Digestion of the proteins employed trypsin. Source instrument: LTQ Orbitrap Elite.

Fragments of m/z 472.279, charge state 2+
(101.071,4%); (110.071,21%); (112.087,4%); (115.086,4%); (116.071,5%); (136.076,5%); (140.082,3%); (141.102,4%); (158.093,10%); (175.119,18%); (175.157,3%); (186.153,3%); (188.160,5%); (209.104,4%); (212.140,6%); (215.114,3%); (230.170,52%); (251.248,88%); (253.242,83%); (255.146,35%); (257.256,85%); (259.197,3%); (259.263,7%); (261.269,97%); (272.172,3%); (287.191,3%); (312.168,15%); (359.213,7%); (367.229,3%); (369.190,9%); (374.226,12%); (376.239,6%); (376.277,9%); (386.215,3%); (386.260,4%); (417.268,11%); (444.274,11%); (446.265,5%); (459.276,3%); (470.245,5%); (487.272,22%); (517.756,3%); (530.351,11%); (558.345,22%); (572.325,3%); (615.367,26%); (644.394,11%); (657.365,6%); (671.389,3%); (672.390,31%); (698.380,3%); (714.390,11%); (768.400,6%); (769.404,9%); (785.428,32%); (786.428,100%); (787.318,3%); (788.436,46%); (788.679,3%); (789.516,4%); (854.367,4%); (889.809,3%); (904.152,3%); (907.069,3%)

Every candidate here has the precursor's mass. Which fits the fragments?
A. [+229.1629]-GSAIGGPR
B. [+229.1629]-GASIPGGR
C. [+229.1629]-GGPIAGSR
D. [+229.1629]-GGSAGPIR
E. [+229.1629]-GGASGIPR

A.

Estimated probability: 98%
Ions assigned: {"intact tag": 230.17, "y2-NH3": 255.15, "b6": 672.39, "b5": 615.37, "b4": 558.35, "y1": 175.12, "y3-NH3": 312.17, "b2": 374.23, "a3": 417.27, "a6": 644.39, "a4": 530.35, "y1-NH3": 158.09, "y4-NH3": 369.19, "y7": 657.37, "Imm-R-NH3": 112.09, "a1": 259.20, "y4": 386.22, "b1": 287.19, "y2": 272.17}